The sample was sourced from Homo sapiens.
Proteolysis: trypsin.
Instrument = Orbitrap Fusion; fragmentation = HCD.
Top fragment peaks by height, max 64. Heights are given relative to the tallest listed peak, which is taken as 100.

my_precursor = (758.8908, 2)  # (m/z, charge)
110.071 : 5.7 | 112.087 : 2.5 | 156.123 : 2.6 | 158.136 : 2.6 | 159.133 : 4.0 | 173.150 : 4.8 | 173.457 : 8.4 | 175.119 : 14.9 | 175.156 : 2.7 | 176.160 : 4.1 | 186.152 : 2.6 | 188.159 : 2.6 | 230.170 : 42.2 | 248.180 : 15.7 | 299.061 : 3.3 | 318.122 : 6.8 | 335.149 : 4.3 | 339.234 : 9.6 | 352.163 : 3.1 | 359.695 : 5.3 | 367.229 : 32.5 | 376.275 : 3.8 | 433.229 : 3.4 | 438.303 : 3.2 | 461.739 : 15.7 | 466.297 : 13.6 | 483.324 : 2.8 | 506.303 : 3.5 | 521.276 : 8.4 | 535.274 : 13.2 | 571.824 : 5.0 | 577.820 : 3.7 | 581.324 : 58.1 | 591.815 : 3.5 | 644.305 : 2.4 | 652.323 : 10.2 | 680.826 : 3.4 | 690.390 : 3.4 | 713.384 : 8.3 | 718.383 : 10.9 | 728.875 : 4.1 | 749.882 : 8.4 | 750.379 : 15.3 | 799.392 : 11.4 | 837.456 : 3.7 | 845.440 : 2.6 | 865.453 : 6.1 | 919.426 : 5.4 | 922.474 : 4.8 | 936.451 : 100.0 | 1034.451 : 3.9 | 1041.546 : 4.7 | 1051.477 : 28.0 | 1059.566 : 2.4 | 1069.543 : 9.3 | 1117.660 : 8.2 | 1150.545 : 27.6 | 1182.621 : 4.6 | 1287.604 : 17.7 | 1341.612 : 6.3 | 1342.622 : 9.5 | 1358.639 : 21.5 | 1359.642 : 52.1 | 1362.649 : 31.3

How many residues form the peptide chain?
10 amino acid residues.

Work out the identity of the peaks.
| m/z | ion |
|---|---|
| 175.12 | y1 +R |
| 335.15 | y2 +C[Carbamidomethyl] |
| 652.32 | y5 +GFI |
| 799.39 | y6 +F |
| 936.45 | y7 +H |
| 1051.48 | y8 +D |
| 1150.55 | y9 +V |
| 367.23 | b1 +[TMT6plex]-H |
| 466.30 | b2 +V |
| 581.32 | b3 +D |
| 718.38 | b4 +H |
| 865.45 | b5 +F |
| 433.23 | b5²⁺ |
| 922.47 | b6 +G |
| 461.74 | b6²⁺ |
| 1069.54 | b7 +F |
| 535.27 | b7²⁺ |
| 1182.62 | b8 +I |
| 591.82 | b8²⁺ |
| 318.12 | y2-NH3 |
| 919.43 | y7-NH3 |
| 1034.45 | y8-NH3 |
| 339.23 | a1 |
| 438.30 | a2 |
| 690.39 | a4 |
| 837.46 | a5 |
| 1041.55 | a7 |
| 749.88 | p-H2O²⁺ |
| 750.38 | p-NH3²⁺ |
| 352.16 | int VDH |
| 110.07 | imm(H) |
| 112.09 | imm(R-NH3) |
| 230.17 | tag ion |

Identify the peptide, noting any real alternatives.
[TMT6plex]-HVDHFGFIC[Carbamidomethyl]R
Conf.: firm

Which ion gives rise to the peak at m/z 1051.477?
The ion at m/z 1051.477 is y8, corresponding to the last 8 residues (DHFGFICR), charge 1+.

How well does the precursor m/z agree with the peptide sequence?
Against the calculated m/z of 758.8877, the error is +4.1 ppm.

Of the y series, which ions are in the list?
y1, y2, y5, y6, y7, y8 and y9.

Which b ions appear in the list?
b1, b2, b3, b4, b5, b6, b7 and b8.